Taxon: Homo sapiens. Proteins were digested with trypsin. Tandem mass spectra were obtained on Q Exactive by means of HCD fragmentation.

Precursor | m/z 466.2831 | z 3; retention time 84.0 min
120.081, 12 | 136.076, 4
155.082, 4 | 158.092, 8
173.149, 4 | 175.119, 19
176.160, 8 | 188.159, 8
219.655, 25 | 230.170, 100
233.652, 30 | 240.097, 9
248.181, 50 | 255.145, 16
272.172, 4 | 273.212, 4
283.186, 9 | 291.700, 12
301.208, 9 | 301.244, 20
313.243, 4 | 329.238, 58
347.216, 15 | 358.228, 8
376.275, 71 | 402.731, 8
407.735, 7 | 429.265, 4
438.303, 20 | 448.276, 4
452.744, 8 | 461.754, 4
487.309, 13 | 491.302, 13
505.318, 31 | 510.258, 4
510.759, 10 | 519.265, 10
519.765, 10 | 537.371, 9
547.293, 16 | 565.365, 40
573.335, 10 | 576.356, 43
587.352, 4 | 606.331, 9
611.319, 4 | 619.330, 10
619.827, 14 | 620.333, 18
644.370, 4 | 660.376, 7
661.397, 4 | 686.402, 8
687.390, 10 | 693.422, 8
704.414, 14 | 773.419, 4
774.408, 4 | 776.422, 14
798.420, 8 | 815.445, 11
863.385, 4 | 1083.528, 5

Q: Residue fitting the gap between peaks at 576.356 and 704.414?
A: With a residue mass of 128.059, glutamine (Q) matches the gap of 128.058.

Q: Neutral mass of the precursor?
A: Neutral mass = 3 × (m/z − 1.00728) = 1395.827 Da.

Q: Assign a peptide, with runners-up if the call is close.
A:
1) (tmt)-VHVQQAEK(tmt): 0.99

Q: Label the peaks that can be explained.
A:
- 230.170: whole tag
- 233.652: b_2++
- 283.186: b_3++
- 301.244: a_1
- 329.238: b_1
- 347.216: b_4++
- 376.275: y_1
- 402.731: b_5-NH3++
- 407.735: y_5-H2O++
- 438.303: a_2
- 487.309: y_2-H2O
- 505.318: y_2
- 537.371: a_3
- 565.365: b_3
- 576.356: y_3
- 686.402: y_4-H2O
- 687.390: y_4-NH3
- 693.422: b_4
- 704.414: y_4
- 815.445: y_5-NH3